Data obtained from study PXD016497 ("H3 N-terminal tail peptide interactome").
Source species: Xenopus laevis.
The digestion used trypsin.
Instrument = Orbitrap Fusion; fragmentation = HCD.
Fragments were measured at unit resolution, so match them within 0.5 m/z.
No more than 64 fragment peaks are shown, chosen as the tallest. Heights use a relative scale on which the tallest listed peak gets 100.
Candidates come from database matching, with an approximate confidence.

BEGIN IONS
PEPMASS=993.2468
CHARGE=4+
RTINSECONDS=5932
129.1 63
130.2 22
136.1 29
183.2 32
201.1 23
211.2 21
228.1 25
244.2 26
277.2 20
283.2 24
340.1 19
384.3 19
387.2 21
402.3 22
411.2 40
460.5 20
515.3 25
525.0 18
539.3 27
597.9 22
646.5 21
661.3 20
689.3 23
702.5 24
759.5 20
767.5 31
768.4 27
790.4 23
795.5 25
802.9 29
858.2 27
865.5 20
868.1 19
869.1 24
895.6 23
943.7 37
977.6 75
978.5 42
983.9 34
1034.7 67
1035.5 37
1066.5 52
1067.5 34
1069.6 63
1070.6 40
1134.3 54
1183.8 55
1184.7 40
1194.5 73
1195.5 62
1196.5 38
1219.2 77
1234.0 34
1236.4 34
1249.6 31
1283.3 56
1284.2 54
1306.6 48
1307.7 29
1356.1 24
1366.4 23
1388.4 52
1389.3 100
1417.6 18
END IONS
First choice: SRGMGTVTFEQPIEAVQAISMFN(+0.98)GQFLFDRPMHVK - 45% / SRGMGTVTFEQPIEAVQAISMFNGQFLFDRPMHVK with an M+1 precursor - 35% / SRGMGTVTFEQPIEAVQAISMFNGQ(+0.98)FLFDRPMHVK - 5%
Measured neutral mass: 3968.958 Da
Peak identities, assuming the first: y1-H2O (129.1); y2-H2O (228.1); b2 (244.2); b3-H2O (283.2); y6(2+) (384.3); y8(2+) (515.3); b11(2+) (597.9); b12(2+) (646.5); a7 (661.3); b7 (689.3); y6 (767.5); b8 (790.4); y13(2+) (795.5); b15(2+) (802.9); y7-NH3 (865.5); y14(2+) (869.1); y17(2+) (1034.7); b10 (1066.5); b10 M+1 (1067.5); y19(2+) (1134.3); y20(2+) (1183.8); b11 (1194.5); b11 M+1 (1195.5); y21(2+) (1219.2); y11 (1417.6)